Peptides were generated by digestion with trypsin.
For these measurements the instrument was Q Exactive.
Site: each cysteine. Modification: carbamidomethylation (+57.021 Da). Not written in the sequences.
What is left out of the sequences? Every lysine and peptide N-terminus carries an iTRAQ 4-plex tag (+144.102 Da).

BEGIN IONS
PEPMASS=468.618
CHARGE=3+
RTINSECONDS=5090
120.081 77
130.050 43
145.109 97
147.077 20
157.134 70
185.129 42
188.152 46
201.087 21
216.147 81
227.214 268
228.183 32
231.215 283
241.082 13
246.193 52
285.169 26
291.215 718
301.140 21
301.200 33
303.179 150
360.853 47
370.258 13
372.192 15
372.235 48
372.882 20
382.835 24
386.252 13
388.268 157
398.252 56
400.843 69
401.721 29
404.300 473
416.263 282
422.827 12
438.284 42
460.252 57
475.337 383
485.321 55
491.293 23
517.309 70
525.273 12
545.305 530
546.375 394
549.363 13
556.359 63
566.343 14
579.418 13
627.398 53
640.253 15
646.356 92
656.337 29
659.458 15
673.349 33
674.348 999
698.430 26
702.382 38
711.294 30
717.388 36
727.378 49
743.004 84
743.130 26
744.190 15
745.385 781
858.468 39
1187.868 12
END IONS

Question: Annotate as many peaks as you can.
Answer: y1 (291.215), y2 (404.300), y3 (475.337), y4 (546.375), y5 (659.458), b1 (216.147), b2 (303.179), b3 (416.263), b4 (545.305), b5 (674.348), b6 (745.385), b7 (858.468), b2-18 (285.169), b3-18 (398.252), b5-18 (656.337), b6-18 (727.378), a1 (188.152), a3 (388.268), a4 (517.309), a5 (646.356), a6 (717.388), int AL-28 (157.134), int AL (185.129), int EA (201.087), tag ion (145.109)

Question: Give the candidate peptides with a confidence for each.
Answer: ASLEEALAALK (high)

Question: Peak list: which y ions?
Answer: y1, y2, y3, y4 and y5.

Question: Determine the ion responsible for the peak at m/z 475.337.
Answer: The ion y3 gives the peak at m/z 475.337; it corresponds to the last 3 residues (ALK), charge 1+.

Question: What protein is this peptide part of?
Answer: Glutamine synthetase (glnA, P25821), residues 416 to 426; number of other genes with the same peptide: 1.

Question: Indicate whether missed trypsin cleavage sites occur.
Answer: It has none.